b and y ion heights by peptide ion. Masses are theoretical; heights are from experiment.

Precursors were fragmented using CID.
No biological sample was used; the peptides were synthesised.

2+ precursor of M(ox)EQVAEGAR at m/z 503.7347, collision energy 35
859.427/128 (y8), 832.351/60 (b8), 761.313/30 (b7), 730.384/593 (y7),
704.292/148 (b6), 602.326/596 (y6), 575.249/113 (b5), 432.220/352 (y4),
430.217/9 (y8(2+)), 405.144/483 (b3), 365.696/33 (y7(2+)), 303.178/999 (y3),
277.085/263 (b2), 252.132/8 (y5(2+)), 246.156/64 (y2), 175.119/184 (y1)

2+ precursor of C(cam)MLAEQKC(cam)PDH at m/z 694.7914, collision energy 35
1233.506/186 (b10), 1118.479/11 (b9), 1097.504/999 (y9), 1021.426/160 (b8),
984.420/479 (y8), 913.383/299 (y7), 861.396/192 (b7), 784.341/253 (y6),
733.301/103 (b6), 656.282/331 (y5), 617.257/148 (b10(2+)), 559.743/75 (b9(2+)),
549.256/848 (y9(2+)), 528.187/378 (y4), 511.217/177 (b8(2+)), 476.200/173 (b4),
457.195/127 (y7(2+)), 431.202/104 (b7(2+)), 405.162/284 (b3), 368.156/295 (y3),
328.645/66 (y5(2+)), 292.078/321 (b2), 271.104/46 (y2)

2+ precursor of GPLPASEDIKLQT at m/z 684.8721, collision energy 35
1249.679/4 (b12), 1214.663/15 (y11), 1121.620/99 (b11), 1101.579/407 (y10),
1008.536/58 (b10), 1004.526/42 (y9), 933.489/93 (y8), 880.441/86 (b9),
846.457/43 (y7), 767.357/54 (b8), 717.414/51 (y6), 656.361/14 (y12(2+)),
652.330/29 (b7), 625.343/203 (b12(2+)), 607.835/126 (y11(2+)), 602.387/85 (y5),
561.314/7 (b11(2+)), 551.293/999 (y10(2+)), 523.287/17 (b6), 504.772/1 (b10(2+)),
502.767/3 (y9(2+)), 489.303/80 (y4), 467.248/2 (y8(2+)), 436.255/36 (b5),
365.218/7 (b4), 361.208/16 (y3), 359.211/1 (y6(2+)), 268.166/59 (b3),
248.124/11 (y2)

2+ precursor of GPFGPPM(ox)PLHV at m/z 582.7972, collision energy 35
1047.508/27 (b10), 1010.513/139 (y9), 910.449/139 (b9), 863.444/528 (y8),
806.423/999 (y7), 797.365/5 (b8), 709.370/147 (y6), 700.312/216 (b7),
612.317/18 (y5), 554.286/571 (y10(2+)), 553.277/164 (b6), 524.258/929 (b10(2+)),
505.760/198 (y9(2+)), 465.282/401 (y4), 456.224/92 (b5), 432.226/103 (y8(2+)),
403.715/471 (y7(2+)), 368.229/26 (y3), 359.171/317 (b4), 355.189/39 (y6(2+)),
306.662/19 (y5(2+)), 302.150/149 (b3), 255.145/105 (y2)

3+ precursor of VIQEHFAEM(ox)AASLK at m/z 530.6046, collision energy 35
1330.610/1 (b12), 1249.588/1 (y11), 1243.578/1 (b11), 1172.541/1 (b10),
1120.546/4 (y10), 1101.503/1 (b9), 983.487/8 (y9), 954.468/29 (b8),
836.418/38 (y8), 825.425/22 (b7), 765.381/42 (y7), 754.388/12 (b6),
745.869/704 (y13(2+)), 722.350/12 (b13(2+)), 689.327/999 (y12(2+)), 636.339/378 (y6),
625.298/83 (y11(2+)), 622.292/29 (b11(2+)), 607.320/16 (b5), 586.774/58 (b10(2+)),
560.776/39 (y10(2+)), 551.255/49 (b9(2+)), 492.247/621 (y9(2+)), 477.738/98 (b8(2+)),
418.713/80 (y8(2+)), 383.194/22 (y7(2+)), 377.698/10 (b6(2+)), 341.218/29 (b3),
318.673/78 (y6(2+)), 304.164/3 (b5(2+)), 260.197/7 (y2), 245.155/3 (y5(2+)),
213.160/110 (b2), 209.637/3 (y4(2+)), 174.118/2 (y3(2+))

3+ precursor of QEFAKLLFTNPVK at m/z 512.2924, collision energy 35
1192.636/2 (b10), 1078.593/4 (b9), 977.545/6 (b8), 931.561/38 (y8),
830.477/13 (b7), 818.477/167 (y7), 705.393/999 (y6), 703.906/129 (y12(2+)),
694.882/111 (b12(2+)), 645.348/80 (b11(2+)), 639.384/632 (y11(2+)), 604.309/76 (b5),
596.822/30 (b10(2+)), 565.850/204 (y10(2+)), 558.325/437 (y5), 530.332/154 (y9(2+)),
476.214/160 (b4), 466.284/193 (y8(2+)), 457.277/169 (y4), 415.742/76 (b7(2+)),
409.742/133 (y7(2+)), 405.177/25 (b3), 359.200/26 (b6(2+)), 353.200/203 (y6(2+)),
343.234/90 (y3), 279.666/35 (y5(2+)), 258.108/39 (b2), 246.181/12 (y2),
229.142/91 (y4(2+)), 172.121/4 (y3(2+)), 147.113/71 (y1)

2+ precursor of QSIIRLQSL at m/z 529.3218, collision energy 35
929.578/18 (y8), 926.542/16 (b8), 842.546/301 (y7), 839.510/401 (b7),
729.462/478 (y6), 711.451/163 (b6), 616.378/858 (y5), 598.367/129 (b5),
465.293/25 (y8(2+)), 463.775/635 (b8(2+)), 460.277/183 (y4), 442.266/142 (b4),
420.259/224 (b7(2+)), 365.235/26 (y6(2+)), 356.229/45 (b6(2+)), 347.193/255 (y3),
329.182/268 (b3), 219.134/999 (y2), 216.098/116 (b2)